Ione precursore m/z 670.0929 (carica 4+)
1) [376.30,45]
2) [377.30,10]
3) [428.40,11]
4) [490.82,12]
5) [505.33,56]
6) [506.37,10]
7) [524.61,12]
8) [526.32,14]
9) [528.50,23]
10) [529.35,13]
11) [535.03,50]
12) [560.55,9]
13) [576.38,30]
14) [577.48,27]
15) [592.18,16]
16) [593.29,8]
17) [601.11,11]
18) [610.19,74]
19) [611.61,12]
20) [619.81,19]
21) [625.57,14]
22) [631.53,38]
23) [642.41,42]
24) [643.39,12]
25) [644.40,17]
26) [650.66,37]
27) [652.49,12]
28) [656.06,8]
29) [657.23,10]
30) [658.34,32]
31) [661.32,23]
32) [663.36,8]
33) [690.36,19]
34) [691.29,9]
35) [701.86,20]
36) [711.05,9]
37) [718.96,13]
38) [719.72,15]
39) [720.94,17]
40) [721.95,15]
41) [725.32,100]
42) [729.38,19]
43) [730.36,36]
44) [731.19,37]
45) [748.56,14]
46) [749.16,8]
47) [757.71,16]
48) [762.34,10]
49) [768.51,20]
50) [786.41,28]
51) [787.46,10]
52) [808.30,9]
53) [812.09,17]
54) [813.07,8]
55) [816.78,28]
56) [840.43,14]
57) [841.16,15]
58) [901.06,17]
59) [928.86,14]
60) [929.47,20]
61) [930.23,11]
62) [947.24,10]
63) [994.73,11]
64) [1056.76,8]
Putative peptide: (tmt)-VVTISGPDGYIYDPAGMNAEK(tmt) with a sodium ion in place of a proton (+21.982 Da); the site is not settled
Match probability: 0.90
Taxon: Paratrimastix pyriformis
Fragment assignments: 376.30 = y(1) | 377.30 = y(1) iso1 | 505.33 = y(2) | 506.37 = y(2) iso1 | 576.38 = y(3) | 610.19 = b(10)^2 | 642.41 = b(4) | 643.39 = b(4) iso1 | 690.36 = y(4) | 691.29 = y(4) iso1 | 729.38 = b(5) | 730.36 = y(11)^2 | 768.51 = b(6)-18 | 786.41 = b(6) | 787.46 = b(6) iso1 | 812.09 = y(12)^2 | 840.43 = y(13)^2 | 928.86 = b(16)^2 | 994.73 = b(17)^2

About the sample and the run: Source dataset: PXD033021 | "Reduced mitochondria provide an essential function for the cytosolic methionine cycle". The sample was obtained from Paratrimastix pyriformis. Conditions of this sample: material: cells; tmt channels: differential centrifugation subcellular fractions (LOPIT). Proteolytic enzyme: trypsin. Recorded with CID fragmentation (instrument: Orbitrap Fusion). Low-resolution MS/MS; allow 0.5 m/z on fragment masses.